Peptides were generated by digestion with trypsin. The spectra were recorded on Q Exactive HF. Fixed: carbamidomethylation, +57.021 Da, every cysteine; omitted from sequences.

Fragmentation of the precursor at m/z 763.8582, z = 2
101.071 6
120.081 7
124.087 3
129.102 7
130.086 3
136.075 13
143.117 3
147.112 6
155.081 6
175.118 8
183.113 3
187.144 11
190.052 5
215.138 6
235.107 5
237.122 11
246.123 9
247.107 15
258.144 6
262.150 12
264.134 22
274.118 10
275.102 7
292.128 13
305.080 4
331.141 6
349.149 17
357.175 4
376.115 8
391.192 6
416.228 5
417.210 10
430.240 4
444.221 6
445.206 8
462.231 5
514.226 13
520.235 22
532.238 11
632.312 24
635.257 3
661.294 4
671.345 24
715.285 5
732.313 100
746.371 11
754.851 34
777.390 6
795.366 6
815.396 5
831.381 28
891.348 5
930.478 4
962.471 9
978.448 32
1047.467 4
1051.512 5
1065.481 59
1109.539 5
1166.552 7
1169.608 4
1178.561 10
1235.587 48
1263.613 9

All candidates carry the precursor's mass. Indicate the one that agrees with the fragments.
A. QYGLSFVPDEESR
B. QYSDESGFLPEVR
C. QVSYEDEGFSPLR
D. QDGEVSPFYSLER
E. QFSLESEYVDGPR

QYGLSFVPDEESR (A). Matches among the b and y ions: 14 for A, 3 for B, 1 for C, 1 for D and 2 for E.

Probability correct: 0.99
Fragment assignments:
y6: 732.313
y9: 1065.481
y11: 1235.587
parent-H2O++: 754.851
y8: 978.448
y7: 831.381
y4: 520.235
a2: 264.134
b3: 349.149
b2: 292.128
imm(Y): 136.075
y2: 262.150
b5-NH3: 532.238
y10: 1178.561
b2-H2O: 274.118
y1: 175.118
b4-NH3: 445.206
b2-NH3: 275.102
imm(F): 120.081
a1: 101.071
b4-H2O: 444.221
b7-H2O: 777.390
b3-H2O: 331.141
y3: 391.192
int GLS: 258.144
y6-NH3: 715.285
int SF: 235.107
b4: 462.231
y9-H2O: 1047.467
y5: 635.257